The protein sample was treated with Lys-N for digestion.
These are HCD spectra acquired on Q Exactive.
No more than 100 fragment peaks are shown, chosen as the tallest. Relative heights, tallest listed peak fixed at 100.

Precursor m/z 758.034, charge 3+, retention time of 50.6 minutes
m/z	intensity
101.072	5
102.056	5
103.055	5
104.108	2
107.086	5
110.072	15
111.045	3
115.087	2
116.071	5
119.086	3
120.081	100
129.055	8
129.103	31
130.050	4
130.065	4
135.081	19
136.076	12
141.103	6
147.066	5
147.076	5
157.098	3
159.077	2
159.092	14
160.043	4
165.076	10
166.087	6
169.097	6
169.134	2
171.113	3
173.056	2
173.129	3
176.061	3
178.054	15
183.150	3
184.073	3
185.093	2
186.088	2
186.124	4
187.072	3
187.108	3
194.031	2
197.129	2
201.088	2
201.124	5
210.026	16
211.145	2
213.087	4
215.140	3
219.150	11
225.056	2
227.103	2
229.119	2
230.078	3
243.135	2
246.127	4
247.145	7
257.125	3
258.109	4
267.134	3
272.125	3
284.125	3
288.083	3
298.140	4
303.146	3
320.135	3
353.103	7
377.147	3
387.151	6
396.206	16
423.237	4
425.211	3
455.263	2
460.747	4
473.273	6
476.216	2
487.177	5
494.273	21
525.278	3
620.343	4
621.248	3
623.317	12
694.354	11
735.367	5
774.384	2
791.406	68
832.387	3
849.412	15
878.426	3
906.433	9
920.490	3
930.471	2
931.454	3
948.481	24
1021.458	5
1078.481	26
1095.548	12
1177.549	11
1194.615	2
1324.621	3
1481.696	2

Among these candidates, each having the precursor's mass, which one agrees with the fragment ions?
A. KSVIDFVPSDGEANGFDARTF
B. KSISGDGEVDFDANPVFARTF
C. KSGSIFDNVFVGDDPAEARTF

C. Matched b and y ions by option: 5 for A, 5 for B and 22 for C.

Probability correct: 99%
Ions assigned: 120.081 -> imm. F | 791.406 -> y7 | 129.103 -> VG-CO internal | 1078.481 -> y10 | 948.481 -> b9 | 494.273 -> y4 | 396.206 -> y7^2 | 849.412 -> b8 | 623.317 -> y5 | 1095.548 -> b10 | 694.354 -> y6 | 219.150 -> VF-CO internal | 1177.549 -> y11 | 906.433 -> y8 | 247.145 -> VF internal | 166.087 -> y1 | 473.273 -> b5 | 387.151 -> VGDD internal | 141.103 -> PA-CO internal | 169.097 -> PA internal | 102.056 -> imm. E | 735.367 -> b7 | 1021.458 -> y9 | 201.124 -> SI internal | 620.343 -> b6 | 423.237 -> y3 | 213.087 -> DP internal | 298.140 -> PAE internal | 425.211 -> b8^2 | 920.490 -> a9 | 832.387 -> b8-NH3 | 1324.621 -> y12 | 267.134 -> y2 | 230.078 -> DN internal | 288.083 -> GDD internal | 377.147 -> FDN internal | 272.125 -> VGD internal | 525.278 -> PAEAR internal | 157.098 -> VG internal | 284.125 -> DPA internal | 931.454 -> b9-NH3 | 173.129 -> SI-CO internal | 173.056 -> GD internal | 1481.696 -> b14 | 774.384 -> y7-NH3 | 201.088 -> AE internal | 455.263 -> b5-H2O | 930.471 -> b9-H2O | 185.093 -> DP-CO internal | 476.216 -> FDNV internal | 1194.615 -> b11